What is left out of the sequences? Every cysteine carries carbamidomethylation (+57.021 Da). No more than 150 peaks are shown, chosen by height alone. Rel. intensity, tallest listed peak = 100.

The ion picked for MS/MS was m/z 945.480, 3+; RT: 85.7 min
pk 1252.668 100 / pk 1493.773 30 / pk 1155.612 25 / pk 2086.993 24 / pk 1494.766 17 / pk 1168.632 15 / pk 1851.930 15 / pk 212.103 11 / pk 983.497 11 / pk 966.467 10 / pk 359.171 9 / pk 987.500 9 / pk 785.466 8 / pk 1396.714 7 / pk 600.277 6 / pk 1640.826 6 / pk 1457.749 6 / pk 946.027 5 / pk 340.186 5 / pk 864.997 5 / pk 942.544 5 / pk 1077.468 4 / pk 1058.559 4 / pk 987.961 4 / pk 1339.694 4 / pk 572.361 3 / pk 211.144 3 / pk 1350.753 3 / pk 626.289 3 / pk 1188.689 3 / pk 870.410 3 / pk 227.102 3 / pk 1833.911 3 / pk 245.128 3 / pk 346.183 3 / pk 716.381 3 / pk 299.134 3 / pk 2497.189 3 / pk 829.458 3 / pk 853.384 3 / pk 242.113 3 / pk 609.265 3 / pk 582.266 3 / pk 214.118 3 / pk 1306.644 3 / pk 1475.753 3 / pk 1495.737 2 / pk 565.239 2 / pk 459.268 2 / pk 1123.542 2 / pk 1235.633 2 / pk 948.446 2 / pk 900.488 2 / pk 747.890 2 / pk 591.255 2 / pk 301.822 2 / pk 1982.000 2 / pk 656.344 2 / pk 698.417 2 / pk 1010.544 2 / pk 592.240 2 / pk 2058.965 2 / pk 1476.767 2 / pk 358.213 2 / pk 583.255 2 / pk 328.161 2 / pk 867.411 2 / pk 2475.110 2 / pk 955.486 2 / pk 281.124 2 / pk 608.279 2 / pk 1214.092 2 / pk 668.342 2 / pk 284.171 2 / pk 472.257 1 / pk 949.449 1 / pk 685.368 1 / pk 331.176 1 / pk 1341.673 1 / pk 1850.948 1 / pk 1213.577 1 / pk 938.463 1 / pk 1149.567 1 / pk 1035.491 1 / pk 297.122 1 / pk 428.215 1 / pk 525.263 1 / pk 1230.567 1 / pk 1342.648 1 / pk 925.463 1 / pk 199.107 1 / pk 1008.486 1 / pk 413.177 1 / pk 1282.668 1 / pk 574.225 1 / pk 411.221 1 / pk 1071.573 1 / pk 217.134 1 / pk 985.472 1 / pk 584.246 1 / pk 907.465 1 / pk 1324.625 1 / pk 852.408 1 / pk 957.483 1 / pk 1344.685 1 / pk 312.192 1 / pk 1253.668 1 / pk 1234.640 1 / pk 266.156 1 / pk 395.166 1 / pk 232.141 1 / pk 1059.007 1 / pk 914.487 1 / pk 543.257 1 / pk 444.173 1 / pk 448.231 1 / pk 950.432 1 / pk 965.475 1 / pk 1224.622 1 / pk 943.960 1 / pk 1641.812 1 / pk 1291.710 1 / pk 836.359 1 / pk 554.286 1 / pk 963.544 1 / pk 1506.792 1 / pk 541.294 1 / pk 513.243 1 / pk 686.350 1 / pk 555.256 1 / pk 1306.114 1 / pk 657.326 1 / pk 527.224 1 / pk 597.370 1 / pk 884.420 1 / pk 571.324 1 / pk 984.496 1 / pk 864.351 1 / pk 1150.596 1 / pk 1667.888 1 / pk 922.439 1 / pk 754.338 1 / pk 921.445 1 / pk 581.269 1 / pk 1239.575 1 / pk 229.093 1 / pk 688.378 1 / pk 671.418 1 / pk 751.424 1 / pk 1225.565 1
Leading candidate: VNNPSNPFIPNFPGSPPASDNVLLNGR - confident
Modified residues: none
Elemental formula: C126H192N36O39
Calculated mass: 2833.4147 Da
Bond coverage: 18 of 26
Precursor neutral mass: 2833.418 Da
Peak labels: {"211.14": "internal IP", "212.10": "internal NP", "214.12": "b2", "217.13": "internal PF-CO", "229.09": "internal NN", "232.14": "y2", "242.11": "internal PGS", "245.13": "internal PF", "281.12": "internal NPS-H2O", "299.13": "internal NPS", "328.16": "b3", "346.18": "y3", "358.21": "internal PFI", "359.17": "internal NPF", "413.18": "internal NNPS", "459.27": "y4", "472.26": "internal NPFI", "513.24": "internal PNFPG", "543.26": "internal PSNPF", "600.28": "internal PNFPGS", "608.28": "b6-H2O", "609.27": "b6-NH3", "626.29": "b6", "656.34": "internal PSNPFI", "671.42": "y6", "716.38": "internal PFIPNF", "785.47": "y7", "852.41": "b8-H2O", "853.38": "b8-NH3", "870.41": "b8", "900.49": "y8", "965.48": "b9-H2O", "966.47": "b9-NH3", "983.50": "b9", "984.50": "b9 iso1", "1058.56": "y10", "1155.61": "y11", "1234.64": "y12-H2O", "1235.63": "y12-NH3", "1252.67": "y12", "1253.67": "y12 iso1", "1324.63": "b12-NH3", "1339.69": "y13", "1341.67": "b12", "1396.71": "y14", "1475.75": "y15-H2O", "1476.77": "y15-H2O iso1", "1493.77": "y15", "1494.77": "y15 iso1", "1495.74": "b14", "1640.83": "y16", "1833.91": "y18-H2O", "1851.93": "y18"}

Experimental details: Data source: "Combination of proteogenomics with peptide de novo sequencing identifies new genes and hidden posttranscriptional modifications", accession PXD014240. The specimen is from Sordaria macrospora. Recorded for this sample: strain: R19027 (wild type); genotype: wild type; genome: PRJNA391581; material: mycelium; time: 7 days; medium: BMM liquid medium; method: trypsin digestion, pH 8. Proteolysis: trypsin.